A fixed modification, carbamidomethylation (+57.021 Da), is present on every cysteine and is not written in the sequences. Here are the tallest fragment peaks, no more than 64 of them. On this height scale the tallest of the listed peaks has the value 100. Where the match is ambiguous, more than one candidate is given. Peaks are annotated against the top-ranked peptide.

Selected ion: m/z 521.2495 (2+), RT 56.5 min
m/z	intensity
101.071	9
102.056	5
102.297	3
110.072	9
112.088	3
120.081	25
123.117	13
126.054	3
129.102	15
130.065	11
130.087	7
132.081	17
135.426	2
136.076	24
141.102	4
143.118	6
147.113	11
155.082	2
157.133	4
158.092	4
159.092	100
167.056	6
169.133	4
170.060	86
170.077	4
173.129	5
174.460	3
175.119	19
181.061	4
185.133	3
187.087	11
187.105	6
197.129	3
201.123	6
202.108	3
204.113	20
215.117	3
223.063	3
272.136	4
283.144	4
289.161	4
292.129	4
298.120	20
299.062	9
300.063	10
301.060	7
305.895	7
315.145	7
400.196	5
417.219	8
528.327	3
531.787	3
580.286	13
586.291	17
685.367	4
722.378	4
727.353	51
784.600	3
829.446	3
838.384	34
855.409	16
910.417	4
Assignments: 101.071 -> imm. Q; 112.088 -> imm. R-NH3; 120.081 -> imm. F; 136.076 -> imm. Y; 158.092 -> y1-NH3; 159.092 -> imm. W; 175.119 -> y1; 272.136 -> y2-NH3; 289.161 -> y2; 292.129 -> internal YQ; 298.120 -> b2-NH3; 315.145 -> b2; 400.196 -> y3-NH3; 417.219 -> y3; 580.286 -> y4; 727.353 -> y5; 838.384 -> y6-NH3; 855.409 -> y6
Best hit: WQFYQNR - very strong
Molecular formula: C49H64N14O12; Intensity explained: 49%; Bond coverage: 6 of 6; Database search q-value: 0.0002; Precursor neutral mass: 1040.484 Da

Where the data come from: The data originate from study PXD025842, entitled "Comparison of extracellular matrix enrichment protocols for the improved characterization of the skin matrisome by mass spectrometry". Organism(s): Mus musculus. Sample details: material: back skin; extract: enzymatic decellularization (phospholipase A2). Peptides were generated by digestion with trypsin. MS used: Q Exactive HF.